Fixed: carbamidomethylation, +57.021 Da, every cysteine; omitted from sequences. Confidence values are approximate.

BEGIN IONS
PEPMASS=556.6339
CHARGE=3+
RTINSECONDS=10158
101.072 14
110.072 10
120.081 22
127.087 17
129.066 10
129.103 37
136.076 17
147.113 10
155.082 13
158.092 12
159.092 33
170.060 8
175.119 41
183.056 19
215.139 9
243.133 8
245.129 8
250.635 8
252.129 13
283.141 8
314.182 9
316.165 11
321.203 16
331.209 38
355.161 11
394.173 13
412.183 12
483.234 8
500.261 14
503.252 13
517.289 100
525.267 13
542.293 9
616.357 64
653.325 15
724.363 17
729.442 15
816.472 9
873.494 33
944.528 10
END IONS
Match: GPGAELQAAGSLVWGVR
Probability: 0.99
Other candidates: -
Modifications: none
Molecular formula: C74H118N22O22
Error: +0.5 ppm
Explained intensity: 73%
Bond coverage: 13 of 16
Protein's organism: Homo sapiens
Neutral mass: 1666.880 Da
Fragment ions: 101.072 Q immonium | 127.087 a2 | 129.066 internal-GA | 155.082 b2 | 158.092 y1-NH3 | 159.092 W immonium | 175.119 y1 | 215.139 internal-EL-CO | 243.133 internal-EL | 250.635 y4-NH3++ | 283.141 b4 | 314.182 y3-NH3 | 331.209 y3 | 355.161 internal-PGAE | 394.173 b5-H2O | 412.183 b5 | 500.261 y4-NH3 | 517.289 y4 | 525.267 b6 | 616.357 y5 | 653.325 b7 | 724.363 b8 | 729.442 y6 | 816.472 y7 | 873.494 y8 | 944.528 y9

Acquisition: The material is from Homo sapiens. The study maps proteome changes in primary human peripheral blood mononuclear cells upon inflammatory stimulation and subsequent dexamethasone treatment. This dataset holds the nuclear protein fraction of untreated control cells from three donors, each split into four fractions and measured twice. Conditions of this sample: material: peripheral blood mononuclear cells; treatment: untreated control; extract: nuclear proteins; method: Q Exactive LC-MS/MS. The enzyme used for digestion was trypsin. Fragmentation was done with HCD.